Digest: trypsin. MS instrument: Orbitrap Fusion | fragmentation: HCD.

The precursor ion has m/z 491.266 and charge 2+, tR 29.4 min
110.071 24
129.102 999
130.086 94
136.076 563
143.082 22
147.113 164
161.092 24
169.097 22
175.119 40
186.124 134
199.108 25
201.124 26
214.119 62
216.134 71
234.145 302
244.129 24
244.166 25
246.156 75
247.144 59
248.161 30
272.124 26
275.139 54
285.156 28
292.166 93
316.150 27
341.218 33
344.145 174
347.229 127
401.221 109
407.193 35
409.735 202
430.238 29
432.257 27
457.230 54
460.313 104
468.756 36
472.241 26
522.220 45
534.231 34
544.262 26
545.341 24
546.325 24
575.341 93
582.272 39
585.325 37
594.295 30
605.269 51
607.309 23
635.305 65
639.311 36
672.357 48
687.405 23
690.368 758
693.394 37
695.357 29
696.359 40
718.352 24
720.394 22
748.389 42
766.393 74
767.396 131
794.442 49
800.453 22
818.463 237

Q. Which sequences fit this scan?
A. YKDDILSK, very high, 99%

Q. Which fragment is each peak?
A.
m/z 147.11: y1
m/z 234.15: y2
m/z 347.23: y3
m/z 460.31: y4
m/z 575.34: y5
m/z 690.37: y6
m/z 818.46: y7
m/z 409.74: y7^2
m/z 292.17: b2
m/z 407.19: b3
m/z 522.22: b4
m/z 635.31: b5
m/z 748.39: b6
m/z 129.10: y1-H2O
m/z 130.09: y1-NH3
m/z 216.13: y2-H2O
m/z 672.36: y6-H2O
m/z 800.45: y7-H2O
m/z 401.22: y7-NH3^2
m/z 275.14: b2-NH3
m/z 607.31: a5
m/z 720.39: a6
m/z 201.12: internal LS
m/z 244.13: internal KD
m/z 344.15: internal DDI
m/z 457.23: internal DDIL
m/z 472.24: internal KDDI
m/z 136.08: immonium Y

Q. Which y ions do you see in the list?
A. y1, y2, y3, y4, y5, y6 and y7.

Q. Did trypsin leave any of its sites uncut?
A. The chain stayed uncut after K2, which makes 1.

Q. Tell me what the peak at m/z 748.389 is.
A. m/z 748.389: b6, the first 6 residues (YKDDIL), charge 1+.